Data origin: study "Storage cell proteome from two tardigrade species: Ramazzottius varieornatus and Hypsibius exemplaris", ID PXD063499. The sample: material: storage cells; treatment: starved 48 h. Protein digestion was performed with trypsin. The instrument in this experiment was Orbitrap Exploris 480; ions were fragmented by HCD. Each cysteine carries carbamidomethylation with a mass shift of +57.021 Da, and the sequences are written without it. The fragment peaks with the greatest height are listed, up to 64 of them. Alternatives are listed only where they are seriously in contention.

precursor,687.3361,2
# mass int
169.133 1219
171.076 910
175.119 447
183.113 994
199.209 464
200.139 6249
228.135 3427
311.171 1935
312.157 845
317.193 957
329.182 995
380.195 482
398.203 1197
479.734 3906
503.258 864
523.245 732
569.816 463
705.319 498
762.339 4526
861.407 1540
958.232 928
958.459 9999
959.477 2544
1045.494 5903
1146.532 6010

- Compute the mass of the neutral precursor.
  M = (m/z − 1.00728) × 2 = 1372.658 Da.

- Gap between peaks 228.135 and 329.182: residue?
  Between the peaks lies a gap of 101.047, matching threonine (T), for which the residue mass is 101.048.

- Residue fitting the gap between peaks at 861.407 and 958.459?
  The residue matching the gap of 97.052 is proline (P), residue mass 97.053.

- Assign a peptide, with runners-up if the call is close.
  NLTSPVGSDADAAR - very strong

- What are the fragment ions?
  y1 +R at 175.119, y3 +AA at 317.193, y5 +AD at 503.258, y7 +SD at 705.319, y8 +G at 762.339, y9 +V at 861.407, y10 +P at 958.459, y10++ at 479.734, y11 +S at 1045.494, y11++ at 523.245, y12 +T at 1146.532, b2 +NL at 228.135, b3 +T at 329.182, b3-H2O at 311.171, b3-NH3 at 312.157, b4-H2O at 398.203, a2 at 200.139

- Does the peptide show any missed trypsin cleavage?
  No, none.